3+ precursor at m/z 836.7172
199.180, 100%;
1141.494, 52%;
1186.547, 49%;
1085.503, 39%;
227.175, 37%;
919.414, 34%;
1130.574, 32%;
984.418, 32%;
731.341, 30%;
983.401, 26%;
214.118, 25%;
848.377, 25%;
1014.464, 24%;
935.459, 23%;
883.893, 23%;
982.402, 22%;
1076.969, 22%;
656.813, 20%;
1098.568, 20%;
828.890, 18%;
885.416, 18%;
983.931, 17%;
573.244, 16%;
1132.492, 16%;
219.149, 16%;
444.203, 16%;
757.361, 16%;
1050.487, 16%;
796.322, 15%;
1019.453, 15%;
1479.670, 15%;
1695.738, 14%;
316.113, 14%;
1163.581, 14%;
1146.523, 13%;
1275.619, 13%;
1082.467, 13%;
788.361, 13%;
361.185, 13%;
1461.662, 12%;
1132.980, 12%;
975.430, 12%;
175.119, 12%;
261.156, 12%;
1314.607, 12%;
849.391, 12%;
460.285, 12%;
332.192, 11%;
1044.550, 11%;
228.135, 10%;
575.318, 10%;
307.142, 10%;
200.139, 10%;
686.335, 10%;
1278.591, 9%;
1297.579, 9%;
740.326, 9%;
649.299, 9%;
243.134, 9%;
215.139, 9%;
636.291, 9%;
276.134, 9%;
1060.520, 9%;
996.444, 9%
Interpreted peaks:
- y2 +NK, 261.156
- y3 +A, 332.192
- y4 +K, 460.285
- y5 +D, 575.318
- y8 +SC[Carbamidomethyl]I, 935.459
- y9 +D, 1050.487
- y10 +L, 1163.581
- y11 +D, 1278.591
- y13 +SN, 1479.670
- y15 +SE, 1695.738
- y15^2+, 848.377
- y16^2+ +A, 883.893
- y17^2+ +A, 919.414
- y18^2+ +E, 983.931
- y19^2+ +A, 1019.453
- y20^2+ +D, 1076.969
- y21^2+ +E, 1141.494
- b2 +LI, 227.175
- y13-18, 1461.662
- y13-18^2+, 731.341
- y18-17^2+, 975.430
- y21-18^2+, 1132.492
- y21-17^2+, 1132.980
- a2, 199.180
- internal-KA, 200.139
- internal-IE-28, 215.139
- internal-IE, 243.134
- internal-EDA, 316.113
Ranking:
1. LIEDAEAASESNDLDSC[Carbamidomethyl]IDKANK - almost certain
Molecular formula: C101H166N28O44S; Precursor error: -1.4 ppm; Explained intensity: 49%; Backbone bonds with an ion: 16 of 22; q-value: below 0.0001; Neutral mass: 2507.130 Da; Order not shown by the fragments: S9-E10, S11-N12, S16-I18, N22-K23

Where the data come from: Species: Nasonia vitripennis. Enzyme used for proteolysis: trypsin. Data were collected on Q Exactive HF.